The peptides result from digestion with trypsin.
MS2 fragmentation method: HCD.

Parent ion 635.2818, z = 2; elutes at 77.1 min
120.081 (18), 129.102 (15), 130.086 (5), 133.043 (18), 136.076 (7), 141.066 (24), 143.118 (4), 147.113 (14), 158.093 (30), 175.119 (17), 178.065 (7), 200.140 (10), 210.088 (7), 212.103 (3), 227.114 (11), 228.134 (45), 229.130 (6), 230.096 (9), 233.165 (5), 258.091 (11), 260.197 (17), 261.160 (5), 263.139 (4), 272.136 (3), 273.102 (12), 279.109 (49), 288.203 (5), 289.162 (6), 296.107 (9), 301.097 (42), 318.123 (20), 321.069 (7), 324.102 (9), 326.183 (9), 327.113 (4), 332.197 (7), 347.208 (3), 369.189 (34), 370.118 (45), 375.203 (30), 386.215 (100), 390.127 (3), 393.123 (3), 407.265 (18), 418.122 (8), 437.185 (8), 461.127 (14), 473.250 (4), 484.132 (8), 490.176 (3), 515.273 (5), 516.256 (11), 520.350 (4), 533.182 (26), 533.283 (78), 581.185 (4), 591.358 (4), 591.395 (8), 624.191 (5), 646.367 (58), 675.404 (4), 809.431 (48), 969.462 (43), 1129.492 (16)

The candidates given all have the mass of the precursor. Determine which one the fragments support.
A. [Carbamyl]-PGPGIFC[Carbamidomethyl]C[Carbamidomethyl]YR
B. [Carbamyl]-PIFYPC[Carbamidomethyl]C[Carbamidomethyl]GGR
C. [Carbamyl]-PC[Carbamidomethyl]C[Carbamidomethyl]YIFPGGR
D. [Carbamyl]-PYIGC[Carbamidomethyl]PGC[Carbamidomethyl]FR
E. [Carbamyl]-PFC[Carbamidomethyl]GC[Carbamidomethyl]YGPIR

Candidate C: [Carbamyl]-PC[Carbamidomethyl]C[Carbamidomethyl]YIFPGGR. Totals of matched b and y ions: 3 for A, 4 for B, 12 for C, 3 for D and 4 for E.

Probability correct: 99%
Peaks accounted for:
m/z 120.081: Imm-F
m/z 133.043: Imm-C(cam)
m/z 136.076: Imm-Y
m/z 141.066: b1
m/z 158.093: y1-NH3
m/z 175.119: y1
m/z 212.103: int(PGG)
m/z 233.165: int(IF-CO)
m/z 261.160: int(IF)
m/z 272.136: y3-NH3
m/z 273.102: a2
m/z 289.162: y3
m/z 296.107: int(C[Carbamidomethyl]Y-CO)
m/z 301.097: b2
m/z 321.069: int(C[Carbamidomethyl]C[Carbamidomethyl])
m/z 324.102: int(C[Carbamidomethyl]Y)
m/z 369.189: y4-NH3
m/z 386.215: y4
m/z 437.185: int(C[Carbamidomethyl]YI)
m/z 461.127: b3
m/z 484.132: int(C[Carbamidomethyl]C[Carbamidomethyl]Y)
m/z 516.256: y5-NH3
m/z 533.283: y5
m/z 624.191: b4
m/z 646.367: y6
m/z 809.431: y7
m/z 969.462: y8
m/z 1129.492: y9